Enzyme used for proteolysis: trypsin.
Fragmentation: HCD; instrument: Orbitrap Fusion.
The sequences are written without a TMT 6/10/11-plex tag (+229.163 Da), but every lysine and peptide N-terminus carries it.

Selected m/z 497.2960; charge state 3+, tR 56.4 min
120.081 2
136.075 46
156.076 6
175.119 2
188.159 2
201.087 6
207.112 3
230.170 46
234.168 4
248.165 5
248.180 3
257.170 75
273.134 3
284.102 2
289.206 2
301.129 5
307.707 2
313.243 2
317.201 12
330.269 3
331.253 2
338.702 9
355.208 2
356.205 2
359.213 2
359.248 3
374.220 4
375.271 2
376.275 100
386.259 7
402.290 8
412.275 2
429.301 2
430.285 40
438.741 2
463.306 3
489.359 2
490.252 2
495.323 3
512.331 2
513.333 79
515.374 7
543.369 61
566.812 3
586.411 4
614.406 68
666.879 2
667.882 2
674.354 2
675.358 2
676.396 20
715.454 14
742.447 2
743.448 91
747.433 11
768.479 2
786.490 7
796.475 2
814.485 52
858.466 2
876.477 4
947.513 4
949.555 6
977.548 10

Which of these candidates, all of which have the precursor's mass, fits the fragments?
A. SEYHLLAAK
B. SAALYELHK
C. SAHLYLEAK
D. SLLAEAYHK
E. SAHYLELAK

D (SLLAEAYHK). Series b and y, matched ions: 2 for A, 5 for B, 2 for C, 17 for D and 2 for E.

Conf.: 99%
Fragment annotation: 136.08 is imm Y; 201.09 is internal-AE; 230.17 is whole tag; 257.17 is y2 2+; 273.13 is internal-YH-CO; 289.21 is a1; 301.13 is internal-YH; 317.20 is b1; 338.70 is y3 2+; 359.25 is y1-NH3; 374.22 is y4 2+; 376.28 is y1; 402.29 is a2; 412.28 is b2-H2O; 430.29 is b2; 438.74 is y5 2+; 495.32 is y2-H2O; 513.33 is y2; 515.37 is a3; 543.37 is b3; 586.41 is a4; 614.41 is b4; 676.40 is y3; 715.45 is a5; 743.45 is b5; 747.43 is y4; 786.49 is a6; 796.48 is b6-H2O; 814.49 is b6; 858.47 is y5-H2O; 876.48 is y5; 947.51 is y6; 949.56 is a7; 977.55 is b7